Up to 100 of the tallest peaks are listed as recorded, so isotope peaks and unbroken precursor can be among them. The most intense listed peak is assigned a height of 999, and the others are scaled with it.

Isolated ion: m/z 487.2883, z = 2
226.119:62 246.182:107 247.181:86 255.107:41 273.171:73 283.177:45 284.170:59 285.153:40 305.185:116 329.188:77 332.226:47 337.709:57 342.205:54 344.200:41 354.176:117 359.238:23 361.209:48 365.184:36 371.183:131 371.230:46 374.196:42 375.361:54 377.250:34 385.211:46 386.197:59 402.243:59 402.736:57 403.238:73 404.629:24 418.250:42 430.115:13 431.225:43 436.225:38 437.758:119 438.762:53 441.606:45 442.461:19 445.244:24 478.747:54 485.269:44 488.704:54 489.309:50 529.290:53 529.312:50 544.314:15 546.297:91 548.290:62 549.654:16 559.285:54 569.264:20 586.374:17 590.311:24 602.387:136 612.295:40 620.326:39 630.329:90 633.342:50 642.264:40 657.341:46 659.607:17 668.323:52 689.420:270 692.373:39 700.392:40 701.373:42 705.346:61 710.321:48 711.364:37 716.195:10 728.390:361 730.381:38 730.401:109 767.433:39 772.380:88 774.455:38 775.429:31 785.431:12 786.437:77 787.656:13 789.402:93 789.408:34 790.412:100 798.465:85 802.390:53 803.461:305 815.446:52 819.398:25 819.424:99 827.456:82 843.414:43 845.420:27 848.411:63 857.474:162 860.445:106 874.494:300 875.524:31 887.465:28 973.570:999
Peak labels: p = 973.570, b_7 = 728.390, y_7 = 803.461, y_8 = 874.494, y_6 = 689.420, y_8-17 = 857.474, y_5 = 602.387, y_8^2+ = 437.758, b_4-18 = 354.176, y_2 = 246.182, b_8 = 827.456, y_7-17 = 786.437, y_4 = 489.309, y_3 = 361.209, b_5 = 485.269, b_3 = 285.153, b_7-17 = 711.364
Candidate: VANSIKDVK
Chance of being right: 0.99
Monoisotopic mass: 972.5604 Da
Explained intensity: 45%
Source protein: Cobalt-zinc-cadmium resistance protein CzcA (SAMN05444388_10749, A0A1M5QJB6)
Residues: 696-704
Measured neutral mass: 972.562 Da
Residues the ladder does not order: none

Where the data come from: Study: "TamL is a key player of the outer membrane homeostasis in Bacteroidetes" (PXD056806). Sample species: Flavobacterium johnsoniae. Sample conditions: medium: CYE medium. Enzyme used for proteolysis: trypsin. The data come from timsTOF Pro.